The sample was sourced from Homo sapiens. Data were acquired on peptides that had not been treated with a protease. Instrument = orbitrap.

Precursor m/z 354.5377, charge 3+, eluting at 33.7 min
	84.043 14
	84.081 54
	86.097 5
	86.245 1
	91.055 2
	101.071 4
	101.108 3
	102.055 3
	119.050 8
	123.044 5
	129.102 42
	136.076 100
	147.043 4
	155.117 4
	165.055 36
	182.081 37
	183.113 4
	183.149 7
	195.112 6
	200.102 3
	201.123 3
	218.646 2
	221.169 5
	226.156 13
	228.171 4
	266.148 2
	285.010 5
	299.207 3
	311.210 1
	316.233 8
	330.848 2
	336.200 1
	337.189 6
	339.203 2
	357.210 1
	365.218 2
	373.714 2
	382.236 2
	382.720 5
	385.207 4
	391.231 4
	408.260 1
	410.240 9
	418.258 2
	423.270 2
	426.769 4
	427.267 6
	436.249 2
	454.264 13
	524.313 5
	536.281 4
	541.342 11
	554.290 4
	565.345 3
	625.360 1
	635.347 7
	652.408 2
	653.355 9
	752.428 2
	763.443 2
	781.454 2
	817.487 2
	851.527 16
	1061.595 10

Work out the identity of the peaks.
84.043 -> imm E-H2O; 84.081 -> imm K-NH3; 101.071 -> imm Q; 101.108 -> a1; 102.055 -> imm E; 136.076 -> imm Y; 182.081 -> y1; 228.171 -> b2; 299.207 -> b3; 339.203 -> internal KEV-H2O; 357.210 -> internal KEV; 382.720 -> b7-NH3^2; 391.231 -> b7^2; 410.240 -> b4-NH3; 427.267 -> b4; 454.264 -> internal PKEV; 524.313 -> b5; 635.347 -> y5; 652.408 -> b6; 763.443 -> b7-H2O; 781.454 -> b7; 1061.595 -> precursor

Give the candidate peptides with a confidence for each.
KVAQPKEVY
Conf.: 0.99
Other possibilities: none found